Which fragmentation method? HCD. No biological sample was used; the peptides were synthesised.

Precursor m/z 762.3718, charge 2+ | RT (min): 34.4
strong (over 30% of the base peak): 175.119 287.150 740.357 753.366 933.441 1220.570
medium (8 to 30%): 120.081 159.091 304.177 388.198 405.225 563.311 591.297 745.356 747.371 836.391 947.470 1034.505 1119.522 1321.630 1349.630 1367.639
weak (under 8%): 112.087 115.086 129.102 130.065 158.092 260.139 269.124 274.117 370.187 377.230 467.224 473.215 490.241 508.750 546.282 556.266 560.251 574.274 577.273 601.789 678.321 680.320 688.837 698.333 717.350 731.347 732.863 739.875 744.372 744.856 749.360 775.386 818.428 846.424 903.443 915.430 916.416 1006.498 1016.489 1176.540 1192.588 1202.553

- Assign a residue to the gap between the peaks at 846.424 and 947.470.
  gap=101.046; residue=threonine (T); residue mass=101.048

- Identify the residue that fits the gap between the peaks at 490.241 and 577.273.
  Observed difference: 87.032. Matching residue: serine (S). Residue mass: 87.032.

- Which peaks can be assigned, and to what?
  y1	175.119
y3	490.241
y4	577.273
y5	678.321
y6	749.360
y7	836.391
y8	933.441
y8(2+)	467.224
y9	1119.522
y11(2+)	688.837
b2	304.177
b3	405.225
b6	775.386
b6(2+)	388.198
b7	846.424
b8	947.470
b9	1034.505
b11	1349.630
y1-17	158.092
y3-17	473.215
y4-17	560.251
y6-18	731.347
y8-18	915.430
y8-17	916.416
y11-17(2+)	680.320
b2-17	287.150
b4-17	574.274
b9-18	1016.489
b9-18(2+)	508.750
b10-18(2+)	601.789
a3	377.230
a7	818.428
a11	1321.630
prec-18(2+)	753.366
int(SW)	274.117
Imm-R-17	112.087
Imm-F	120.081
Imm-W	159.091

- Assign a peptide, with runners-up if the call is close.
  FRTWPSATSWER 99%

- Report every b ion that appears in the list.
  b2, b3, b6, b7, b8, b9 and b11.

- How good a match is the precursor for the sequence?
  The expected m/z is 762.3731, making the error -1.7 ppm.